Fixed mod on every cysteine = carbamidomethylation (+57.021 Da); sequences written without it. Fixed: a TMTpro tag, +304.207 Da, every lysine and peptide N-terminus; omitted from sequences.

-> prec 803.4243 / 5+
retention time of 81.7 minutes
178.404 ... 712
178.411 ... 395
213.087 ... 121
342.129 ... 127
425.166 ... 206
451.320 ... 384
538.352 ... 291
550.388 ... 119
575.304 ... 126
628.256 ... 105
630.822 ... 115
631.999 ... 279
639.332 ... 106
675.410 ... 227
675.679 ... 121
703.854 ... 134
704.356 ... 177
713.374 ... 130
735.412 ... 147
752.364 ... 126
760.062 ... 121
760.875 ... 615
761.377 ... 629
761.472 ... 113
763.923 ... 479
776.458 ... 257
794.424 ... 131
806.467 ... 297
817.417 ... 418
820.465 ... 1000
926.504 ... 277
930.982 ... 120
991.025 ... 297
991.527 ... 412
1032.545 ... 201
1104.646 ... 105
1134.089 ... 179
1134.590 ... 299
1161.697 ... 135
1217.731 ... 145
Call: IELTLTELHDGLPDETANLLNEQNCVTHSK [very high, 99%]
Molecular formula: C160[13C]14H284N42[15N]4O59S | Calculated monoisotopic mass: 4012.0709 Da | Backbone bonds with an ion: 19 of 29 | From protein: Metal transporter CNNM2 (CNNM2, Q9H8M5) | Position in protein: 835-864 | Species: Homo sapiens | Precursor neutral mass: 4012.085 Da
Explained peaks: b12++ = 820.465, y10++ 13C = 761.377, y10++ = 760.875, b11++ = 763.923, y11++ = 817.417, b15++ 13C = 991.527, y1 = 451.320, b18++ 13C = 1134.590, b15++ = 991.025, y2 = 538.352, b14++ = 926.504, y4 = 776.458, y3 = 675.410, b16-H2O++ = 1032.545, b18++ = 1134.089, y9++ 13C = 704.356, b10++ = 735.412, b8 = 1217.731, y9++ = 703.854, int. PDE = 342.129, y10-NH3++ = 752.364, y7++ = 575.304, int. PD = 213.087, y13++ = 930.982, y8-NH3++ = 630.822, b4 = 761.472, y8++ = 639.332, b7 = 1104.646, int. PDETAN = 628.256

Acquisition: Biological source: Homo sapiens. Cells lysed in 8 M urea/EPPS, reduced (TCEP), alkylated (iodoacetamide), methanol-chloroform precipitated, trypsin digested, TMT labelled and fractionated; analysed on Orbitrap Fusion Lumos. Proteins were digested with trypsin. Instrument used: Orbitrap Fusion Lumos. Fragmentation used: HCD.